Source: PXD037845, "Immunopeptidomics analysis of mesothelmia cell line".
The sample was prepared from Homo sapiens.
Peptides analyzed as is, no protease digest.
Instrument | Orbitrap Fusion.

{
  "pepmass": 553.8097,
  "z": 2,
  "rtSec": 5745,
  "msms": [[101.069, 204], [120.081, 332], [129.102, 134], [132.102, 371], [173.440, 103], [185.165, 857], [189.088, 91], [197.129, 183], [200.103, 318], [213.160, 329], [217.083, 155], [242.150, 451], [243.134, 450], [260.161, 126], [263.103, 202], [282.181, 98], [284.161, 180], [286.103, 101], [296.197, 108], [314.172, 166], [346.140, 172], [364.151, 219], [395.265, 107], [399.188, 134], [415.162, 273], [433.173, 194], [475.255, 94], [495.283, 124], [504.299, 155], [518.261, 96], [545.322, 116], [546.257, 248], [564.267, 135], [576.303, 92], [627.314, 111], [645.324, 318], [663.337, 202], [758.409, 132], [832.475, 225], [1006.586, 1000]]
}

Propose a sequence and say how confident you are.
LVFDTSIAQL
Chance of being right: 99%
Next best: none in contention

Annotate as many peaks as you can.
- 132.102: y1
- 260.161: y2
- 213.160: b2
- 475.255: b4
- 576.303: b5
- 663.337: b6
- 242.150: y2-H2O
- 243.134: y2-NH3
- 314.172: y3-NH3
- 645.324: b6-H2O
- 758.409: b7-H2O
- 185.165: a2
- 346.140: int. FDT-H2O
- 364.151: int. FDT
- 120.081: imm. F

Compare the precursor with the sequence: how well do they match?
Referenced to the computed m/z of 553.8082, the error is +2.6 ppm.

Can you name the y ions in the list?
y1 and y2.

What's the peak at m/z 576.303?
The peak at m/z 576.303 comes from b5, that is, the first 5 residues (LVFDT), charge 1+.

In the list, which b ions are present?
b2, b4, b5 and b6.